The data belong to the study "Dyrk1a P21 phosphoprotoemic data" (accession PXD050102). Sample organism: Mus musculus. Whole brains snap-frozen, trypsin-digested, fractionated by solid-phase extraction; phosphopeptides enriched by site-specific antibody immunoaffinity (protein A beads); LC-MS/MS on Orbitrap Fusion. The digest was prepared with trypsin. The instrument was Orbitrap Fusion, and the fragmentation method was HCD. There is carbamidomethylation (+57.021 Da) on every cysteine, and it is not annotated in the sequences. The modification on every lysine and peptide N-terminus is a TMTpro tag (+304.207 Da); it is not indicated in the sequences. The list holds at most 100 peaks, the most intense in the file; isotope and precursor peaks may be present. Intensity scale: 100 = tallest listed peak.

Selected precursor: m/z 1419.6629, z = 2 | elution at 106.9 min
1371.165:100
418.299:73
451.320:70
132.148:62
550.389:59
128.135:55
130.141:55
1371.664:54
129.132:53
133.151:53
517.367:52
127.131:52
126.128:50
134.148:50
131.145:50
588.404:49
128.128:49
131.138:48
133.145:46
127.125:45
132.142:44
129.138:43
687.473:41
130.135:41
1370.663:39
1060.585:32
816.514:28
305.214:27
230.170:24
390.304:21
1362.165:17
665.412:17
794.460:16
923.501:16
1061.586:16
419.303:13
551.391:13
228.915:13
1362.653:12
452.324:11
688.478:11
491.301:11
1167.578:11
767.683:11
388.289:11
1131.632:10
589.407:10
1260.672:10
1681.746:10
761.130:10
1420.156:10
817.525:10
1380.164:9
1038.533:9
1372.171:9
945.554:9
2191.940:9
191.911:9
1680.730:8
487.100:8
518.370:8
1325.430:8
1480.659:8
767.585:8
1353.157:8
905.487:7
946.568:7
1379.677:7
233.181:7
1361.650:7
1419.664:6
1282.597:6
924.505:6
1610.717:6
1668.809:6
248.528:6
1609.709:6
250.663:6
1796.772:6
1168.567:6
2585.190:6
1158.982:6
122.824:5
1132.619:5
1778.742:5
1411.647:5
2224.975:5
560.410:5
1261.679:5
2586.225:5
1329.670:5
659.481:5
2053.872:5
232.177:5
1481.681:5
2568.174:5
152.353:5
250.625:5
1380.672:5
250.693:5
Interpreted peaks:
- 1371.165: prec-H3PO4++ isotope
- 418.299: b1+
- 451.320: y1+
- 132.148: reporter
- 550.389: y2+
- 128.135: reporter
- 130.141: reporter
- 1371.664: prec-H3PO4++ 2nd isotope
- 129.132: reporter
- 133.151: reporter
- 517.367: b2+
- 127.131: reporter
- 126.128: reporter
- 134.148: reporter
- 131.145: reporter
- 588.404: b3+
- 128.128: reporter
- 131.138: reporter
- 133.145: reporter
- 127.125: reporter
- 132.142: reporter
- 129.138: reporter
- 687.473: b4+
- 130.135: reporter
- 1370.663: prec-H3PO4++
- 1060.585: b7+
- 816.514: b5+
- 305.214: intact tag
- 390.304: a1+
- 665.412: y3+
- 794.460: y4+
- 923.501: y5+
- 1061.586: b7+ isotope
- 419.303: b1+ isotope
- 551.391: y2+ isotope
- 452.324: y1+ isotope
- 688.478: b4+ isotope
- 1167.578: y7+
- 1131.632: b8+
- 589.407: b3+ isotope
- 1260.672: b9+
- 1681.746: y12-H3PO4+ isotope
- 1038.533: y6+
- 1372.171: prec-H3PO4++ 3rd isotope
- 945.554: b6+
- 1680.730: y12-H3PO4+
- 518.370: b2+ isotope
- 1480.659: y10-H3PO4+
- 905.487: y5-H2O+
- 1282.597: y8+
- 924.505: y5+ isotope
- 1610.717: y11-H3PO4+ isotope
- 1609.709: y11-H3PO4+
- 1411.647: y9+
- 560.410: a3+
- 1261.679: b9+ isotope
- 659.481: a4+
- 2053.872: y15-H3PO4+
Peptide candidates:
1. LVAVEEDAES[+79.9663]EDEDEEDVK, probability 99%
Calculated monoisotopic mass: 2837.2876 Da; Precursor error: +8.3 ppm; Matched intensity: 84%; Termini: one end was not made by the enzyme; Residues whose order the peaks leave open: none